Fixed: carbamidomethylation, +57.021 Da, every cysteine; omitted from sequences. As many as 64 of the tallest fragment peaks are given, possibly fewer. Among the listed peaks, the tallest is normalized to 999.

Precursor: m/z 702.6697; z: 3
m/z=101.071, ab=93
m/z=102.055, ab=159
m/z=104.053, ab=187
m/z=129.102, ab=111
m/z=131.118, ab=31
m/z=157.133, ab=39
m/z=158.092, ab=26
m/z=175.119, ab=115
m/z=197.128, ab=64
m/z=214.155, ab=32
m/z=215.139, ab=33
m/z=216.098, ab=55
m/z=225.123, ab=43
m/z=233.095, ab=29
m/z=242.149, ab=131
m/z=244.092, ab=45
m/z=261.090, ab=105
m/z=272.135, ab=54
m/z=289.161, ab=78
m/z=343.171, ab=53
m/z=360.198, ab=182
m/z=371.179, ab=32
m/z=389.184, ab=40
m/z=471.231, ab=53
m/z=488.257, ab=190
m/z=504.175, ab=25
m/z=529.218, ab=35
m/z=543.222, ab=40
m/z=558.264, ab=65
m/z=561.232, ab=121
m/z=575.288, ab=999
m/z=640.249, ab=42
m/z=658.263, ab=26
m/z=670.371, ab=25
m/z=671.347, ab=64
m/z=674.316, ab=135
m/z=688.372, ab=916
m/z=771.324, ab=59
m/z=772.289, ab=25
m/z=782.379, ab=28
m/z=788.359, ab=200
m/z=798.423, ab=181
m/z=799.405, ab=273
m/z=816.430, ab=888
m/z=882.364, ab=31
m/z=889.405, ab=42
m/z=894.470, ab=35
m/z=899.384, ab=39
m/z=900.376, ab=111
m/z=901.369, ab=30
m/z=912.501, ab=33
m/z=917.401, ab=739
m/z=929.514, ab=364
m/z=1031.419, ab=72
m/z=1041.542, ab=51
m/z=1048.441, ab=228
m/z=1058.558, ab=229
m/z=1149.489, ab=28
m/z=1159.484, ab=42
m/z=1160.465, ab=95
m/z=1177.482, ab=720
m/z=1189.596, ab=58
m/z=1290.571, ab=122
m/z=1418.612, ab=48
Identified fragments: y1 +R at 175.119; y2 +N at 289.161; y3 +A at 360.198; y4 +Q at 488.257; y5 +S at 575.288; y6 +L at 688.372; y7 +Q at 816.430; y8 +I at 929.514; y9 +E at 1058.558; y10 +M at 1189.596; b3 +KME at 389.184; b5 +GD at 561.232; b6 +L at 674.316; b7 +N at 788.359; b8 +E at 917.401; b9 +M at 1048.441; b10 +E at 1177.482; b11 +I at 1290.571; y1-NH3 at 158.092; y2-NH3 at 272.135; y3-NH3 at 343.171; y4-NH3 at 471.231; y5-NH3 at 558.264; y6-NH3 at 671.347; y7-H2O at 798.423; y7-NH3 at 799.405; b5-H2O at 543.222; b8-H2O at 899.384; b8-NH3 at 900.376; b9-NH3 at 1031.419; b10-NH3 at 1160.465; a8 at 889.405; a10 at 1149.489; internal IQ-CO at 214.155; internal SQ at 216.098; internal ME-CO at 233.095; internal IQ at 242.149; internal NE at 244.092; internal ME at 261.090; internal NEME at 504.175; imm. Q at 101.071; imm. E at 102.055; imm. M at 104.053
First choice: KMEGDLNEMEIQLSQANR (prob. 99%)
Elemental formula: C85H144N26O32S2
Calculated monoisotopic mass: 2104.9881 Da
Precursor mass error: -0.4 ppm
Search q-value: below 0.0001
Neutral mass: 2104.987 Da

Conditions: Derived from Mus musculus. The sample: material: heart. The peptides come from proteins digested with trypsin. Spectra were acquired on Q Exactive.